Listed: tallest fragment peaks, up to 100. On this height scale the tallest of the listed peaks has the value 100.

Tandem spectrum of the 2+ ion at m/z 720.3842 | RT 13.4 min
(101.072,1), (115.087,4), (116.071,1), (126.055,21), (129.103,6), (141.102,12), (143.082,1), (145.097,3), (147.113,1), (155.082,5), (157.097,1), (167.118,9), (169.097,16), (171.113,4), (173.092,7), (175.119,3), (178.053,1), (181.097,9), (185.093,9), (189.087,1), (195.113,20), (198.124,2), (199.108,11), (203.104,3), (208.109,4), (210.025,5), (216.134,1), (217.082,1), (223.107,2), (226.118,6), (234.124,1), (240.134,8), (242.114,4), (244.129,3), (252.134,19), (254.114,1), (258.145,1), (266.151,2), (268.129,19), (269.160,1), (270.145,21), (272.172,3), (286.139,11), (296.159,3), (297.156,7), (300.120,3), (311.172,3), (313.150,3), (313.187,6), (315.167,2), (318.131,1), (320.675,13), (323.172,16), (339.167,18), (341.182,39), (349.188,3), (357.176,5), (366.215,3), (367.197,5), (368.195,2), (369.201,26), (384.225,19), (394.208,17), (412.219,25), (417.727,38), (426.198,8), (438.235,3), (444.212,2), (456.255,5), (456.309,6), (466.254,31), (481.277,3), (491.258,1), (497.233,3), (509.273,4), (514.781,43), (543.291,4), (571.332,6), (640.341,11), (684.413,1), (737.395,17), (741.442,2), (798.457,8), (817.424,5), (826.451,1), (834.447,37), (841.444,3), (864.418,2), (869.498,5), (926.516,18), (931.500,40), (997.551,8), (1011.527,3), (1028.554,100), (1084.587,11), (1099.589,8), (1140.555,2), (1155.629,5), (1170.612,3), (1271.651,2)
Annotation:
  115.087 int AA-CO
  141.102 a(2)
  143.082 int AA
  145.097 int TA-CO
  155.082 int TA-H2O
  167.118 int PP-CO
  169.097 b(2)
  171.113 int PT-CO
  173.092 int TA
  181.097 int PT-H2O
  185.093 y(2)-H2O
  195.113 int PP
  199.108 int PT
  203.104 y(2)
  226.118 int TAA-H2O
  240.134 int AAP
  244.129 int TAA
  252.134 b(3)-H2O
  266.151 int APP
  270.145 b(3)
  313.187 a(4)
  323.172 b(4)-H2O
  341.182 b(4)
  369.201 y(7)^2
  384.225 a(5)
  394.208 b(5)-H2O
  412.219 b(5)
  417.727 y(8)^2
  438.235 int PTAAP
  466.254 y(9)^2
  481.277 a(6)
  491.258 b(6)-H2O
  509.273 b(6)
  514.781 y(10)^2
  543.291 y(5)
  640.341 y(6)
  737.395 y(7)
  817.424 y(8)-NH3
  834.447 y(8)
  931.500 y(9)
  1011.527 y(10)-NH3
  1028.554 y(10)
  1099.589 y(11)
Matches:
#1 APTAAPPPPPPSRPS: 99%
Calculated mass: 1438.7569 Da
Bonds covered: 10 of 14
Protein match: Actin nucleation-promoting factor WASL (WASL, O00401)
Protein's organism: Homo sapiens
Residues the ladder does not order: A1-P2, P11-R13, P14-S15

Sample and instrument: The sample material stems from Homo sapiens. Sample details: run type: fraction series; material: post-mortem brain tissue; clinical group: dementia; fraction: ERLIC fraction 05. MS/MS fragmentation: HCD.